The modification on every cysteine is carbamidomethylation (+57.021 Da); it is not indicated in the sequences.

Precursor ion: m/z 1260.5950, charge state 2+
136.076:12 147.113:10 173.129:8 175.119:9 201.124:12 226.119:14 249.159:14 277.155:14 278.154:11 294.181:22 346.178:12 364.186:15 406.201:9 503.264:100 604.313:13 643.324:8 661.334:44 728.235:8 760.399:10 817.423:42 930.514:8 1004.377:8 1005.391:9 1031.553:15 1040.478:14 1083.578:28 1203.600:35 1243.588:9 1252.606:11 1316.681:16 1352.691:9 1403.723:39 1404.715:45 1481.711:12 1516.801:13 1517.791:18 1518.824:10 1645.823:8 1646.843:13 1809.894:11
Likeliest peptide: LYSMGCYEISLGDTIGVGTPGAMK
Probability: 0.99
PTMs: only the fixed ones | Calculated mass: 2519.1746 Da | Error: +0.3 ppm | Organism: Bos taurus | Measured neutral mass: 2519.175 Da | Order taken from the database: L1-Y2, M4-Y7, G12-D13, P20-A22
Labelled peaks: [(136.076, "immonium Y"), (147.113, "y1"), (173.129, "IS-CO internal"), (201.124, "IS internal"), (226.119, "PGA internal"), (249.159, "a2"), (277.155, "b2"), (278.154, "y2"), (346.178, "b3-H2O"), (364.186, "b3"), (503.264, "y5"), (604.313, "y6"), (643.324, "y7-H2O"), (661.334, "y7"), (760.399, "y8"), (817.423, "y9"), (930.514, "y10"), (1004.377, "b8"), (1031.553, "y11"), (1203.600, "y13"), (1316.681, "y14"), (1403.723, "y15"), (1404.715, "y15+i"), (1516.801, "y16"), (1645.823, "y17")]

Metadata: Sample source (organism): Bos taurus. Rumen epithelium ground in liquid nitrogen, lysed in urea buffer, reduced, alkylated, acetone precipitated, trypsin digested and C18 desalted. Label-free nanoLC-MS/MS on a C18 column with a Q Exactive HF, data-dependent top-40 HCD. Experimental condition: strain: Holstein; material: rumen epithelium. Cleavage enzyme: trypsin. Mass spectrometer: Q Exactive HF. Fragmentation method: HCD.